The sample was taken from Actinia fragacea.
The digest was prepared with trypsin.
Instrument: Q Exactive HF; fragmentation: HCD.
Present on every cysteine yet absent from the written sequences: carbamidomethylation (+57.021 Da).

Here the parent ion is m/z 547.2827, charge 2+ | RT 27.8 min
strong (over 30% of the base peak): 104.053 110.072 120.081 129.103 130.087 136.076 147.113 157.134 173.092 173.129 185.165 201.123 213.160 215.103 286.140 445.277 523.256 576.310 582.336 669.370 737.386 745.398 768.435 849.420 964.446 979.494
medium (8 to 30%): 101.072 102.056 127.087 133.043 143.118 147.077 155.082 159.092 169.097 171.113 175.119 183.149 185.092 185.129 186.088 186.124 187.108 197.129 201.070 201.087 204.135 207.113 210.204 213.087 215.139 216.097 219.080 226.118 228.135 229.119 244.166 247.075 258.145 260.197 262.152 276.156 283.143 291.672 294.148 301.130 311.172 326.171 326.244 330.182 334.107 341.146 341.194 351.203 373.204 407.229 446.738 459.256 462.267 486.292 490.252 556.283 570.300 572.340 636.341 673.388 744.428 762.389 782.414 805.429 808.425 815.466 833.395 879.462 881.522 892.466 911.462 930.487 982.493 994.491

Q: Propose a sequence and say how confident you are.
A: VDAATITQM[Oxidation]K
ID confidence: very high

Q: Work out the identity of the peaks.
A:
101.072: imm(Q)
104.053: imm(M)
129.103: y1-H2O+
130.087: y1-NH3+
147.113: y1+
187.108: a2+
215.103: b2+
258.145: a3+
286.140: b3+
294.148: y2+
459.256: y4-CH4SO+
523.256: y4+
572.340: y5-CH4SO+
636.341: y5+
673.388: y6-CH4SO+
737.386: y6+
744.428: y7-CH4SO+
808.425: y7+
815.466: y8-CH4SO+
879.462: y8+
930.487: y9-CH4SO+
994.491: y9+

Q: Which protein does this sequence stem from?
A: 50 kDa hatching enzyme-like (LOC116289243, A0A6P8HHB5, Actinia tenebrosa), residues 64 to 73.

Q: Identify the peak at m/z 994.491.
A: m/z 994.491 is due to y9+, that is, the last 9 residues (DAATITQMK), charge 1+.